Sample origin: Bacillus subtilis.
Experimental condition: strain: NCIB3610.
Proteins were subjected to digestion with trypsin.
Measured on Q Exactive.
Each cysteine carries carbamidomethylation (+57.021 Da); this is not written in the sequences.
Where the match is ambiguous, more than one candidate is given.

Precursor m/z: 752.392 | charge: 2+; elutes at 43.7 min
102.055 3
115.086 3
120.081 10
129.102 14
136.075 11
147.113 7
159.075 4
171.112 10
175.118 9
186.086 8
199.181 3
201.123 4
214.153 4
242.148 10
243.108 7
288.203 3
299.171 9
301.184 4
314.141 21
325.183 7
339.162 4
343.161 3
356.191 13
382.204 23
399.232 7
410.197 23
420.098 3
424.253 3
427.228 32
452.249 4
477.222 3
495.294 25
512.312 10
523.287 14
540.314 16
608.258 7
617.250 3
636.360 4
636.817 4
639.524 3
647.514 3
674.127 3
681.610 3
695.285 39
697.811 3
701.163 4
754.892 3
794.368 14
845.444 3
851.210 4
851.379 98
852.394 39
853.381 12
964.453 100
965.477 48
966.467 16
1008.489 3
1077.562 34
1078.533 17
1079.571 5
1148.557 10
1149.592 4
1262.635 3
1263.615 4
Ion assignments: 175.118 y1+ +R | 477.222 y4+ +ACA | 608.258 y5+ +M | 695.285 y6+ +S | 794.368 y7+ +V | 851.379 y8+ +G | 964.453 y9+ +L | 1077.562 y10+ +I | 1262.635 y12+ +NA | 171.112 b2+ +LG | 242.148 b3+ +A | 356.191 b4+ +N | 427.228 b5+ +A | 540.314 b6+ +I | 339.162 b4-NH3+ | 410.197 b5-NH3+ | 523.287 b6-NH3+ | 636.360 b7-NH3+ | 214.153 a3+ | 399.232 a5+ | 186.086 internal AN | 243.108 internal GAN | 299.171 internal NAI | 314.141 internal GANA
Call: LGANAILGVSMACAR, probability 99%
Bond coverage: 11 of 14
Protein match: Enolase (eno, P37869)
Residues: 106-120
Neutral mass: 1502.769 Da